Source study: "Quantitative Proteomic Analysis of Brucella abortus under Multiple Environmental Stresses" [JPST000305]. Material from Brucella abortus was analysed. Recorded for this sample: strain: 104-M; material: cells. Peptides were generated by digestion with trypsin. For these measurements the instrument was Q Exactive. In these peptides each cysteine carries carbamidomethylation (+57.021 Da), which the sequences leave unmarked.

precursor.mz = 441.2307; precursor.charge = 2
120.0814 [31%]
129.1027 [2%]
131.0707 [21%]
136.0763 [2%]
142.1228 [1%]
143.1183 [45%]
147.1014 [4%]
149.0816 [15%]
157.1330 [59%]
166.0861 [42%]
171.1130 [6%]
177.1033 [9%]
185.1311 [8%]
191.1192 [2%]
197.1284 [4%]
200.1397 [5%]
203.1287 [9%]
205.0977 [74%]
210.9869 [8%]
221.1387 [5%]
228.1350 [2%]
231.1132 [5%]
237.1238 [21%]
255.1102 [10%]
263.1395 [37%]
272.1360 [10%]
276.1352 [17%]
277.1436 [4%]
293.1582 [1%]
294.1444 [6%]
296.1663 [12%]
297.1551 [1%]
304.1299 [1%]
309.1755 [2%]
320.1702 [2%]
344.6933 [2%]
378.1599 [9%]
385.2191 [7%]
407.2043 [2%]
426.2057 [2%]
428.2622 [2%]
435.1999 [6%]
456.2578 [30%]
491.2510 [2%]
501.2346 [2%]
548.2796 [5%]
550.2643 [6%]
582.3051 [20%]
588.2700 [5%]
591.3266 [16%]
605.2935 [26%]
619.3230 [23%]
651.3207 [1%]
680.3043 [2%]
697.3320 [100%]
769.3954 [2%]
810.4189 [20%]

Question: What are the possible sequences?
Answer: ALDRYPF
Confidence: 0.99
Close rivals: -

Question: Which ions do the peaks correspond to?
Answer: 120.0814 Imm-F | 136.0763 Imm-Y | 157.1330 a(2) | 166.0861 y(1) | 185.1311 b(2) | 263.1395 y(2) | 272.1360 int. DR | 320.1702 int. RY | 385.2191 int. LDR | 426.2057 y(3) | 428.2622 a(4) | 435.1999 int. DRY | 456.2578 b(4) | 582.3051 y(4) | 591.3266 a(5) | 619.3230 b(5) | 680.3043 y(5)-NH3 | 697.3320 y(5) | 810.4189 y(6)

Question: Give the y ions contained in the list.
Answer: y1, y2, y3, y4, y5 and y6.

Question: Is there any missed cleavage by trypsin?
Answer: 1 altogether: after R4.

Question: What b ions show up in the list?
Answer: b2, b4 and b5.

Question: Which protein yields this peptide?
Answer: CydA, cytochrome d ubiquinol oxidase, subunit I (cydA, Q577R6), residues 420 to 426.